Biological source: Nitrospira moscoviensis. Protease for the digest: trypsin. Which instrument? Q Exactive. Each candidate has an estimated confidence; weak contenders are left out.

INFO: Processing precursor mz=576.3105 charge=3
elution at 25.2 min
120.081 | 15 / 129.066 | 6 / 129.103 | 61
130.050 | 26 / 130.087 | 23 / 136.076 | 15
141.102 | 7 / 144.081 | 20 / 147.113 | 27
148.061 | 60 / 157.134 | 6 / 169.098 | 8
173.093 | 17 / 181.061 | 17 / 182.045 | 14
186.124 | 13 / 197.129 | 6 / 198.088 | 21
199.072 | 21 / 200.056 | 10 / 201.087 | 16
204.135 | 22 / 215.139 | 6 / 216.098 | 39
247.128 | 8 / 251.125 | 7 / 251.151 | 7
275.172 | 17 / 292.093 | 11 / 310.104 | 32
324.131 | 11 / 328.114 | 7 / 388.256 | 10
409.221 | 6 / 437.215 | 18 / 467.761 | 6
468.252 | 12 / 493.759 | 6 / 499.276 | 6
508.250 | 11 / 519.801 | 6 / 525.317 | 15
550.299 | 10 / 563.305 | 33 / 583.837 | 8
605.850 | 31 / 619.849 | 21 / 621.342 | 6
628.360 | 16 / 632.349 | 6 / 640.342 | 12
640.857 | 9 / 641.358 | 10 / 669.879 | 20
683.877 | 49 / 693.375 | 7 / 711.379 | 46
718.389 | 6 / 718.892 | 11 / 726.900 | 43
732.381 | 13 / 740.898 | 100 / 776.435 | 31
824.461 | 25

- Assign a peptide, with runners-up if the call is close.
  1. AELERIREQIQNVE (0.99)

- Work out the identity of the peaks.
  {"148.061": "y1+", "247.128": "y2+", "201.087": "b2+", "499.276": "b8++", "563.305": "b9++", "619.849": "b10++", "683.877": "b11++", "740.898": "b12++", "130.050": "y1-H2O+", "732.381": "b12-NH3++", "173.093": "a2+"}

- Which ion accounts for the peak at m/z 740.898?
  What appears at m/z 740.898 is b12++, namely the first 12 residues (AELERIREQIQN), charge 2+.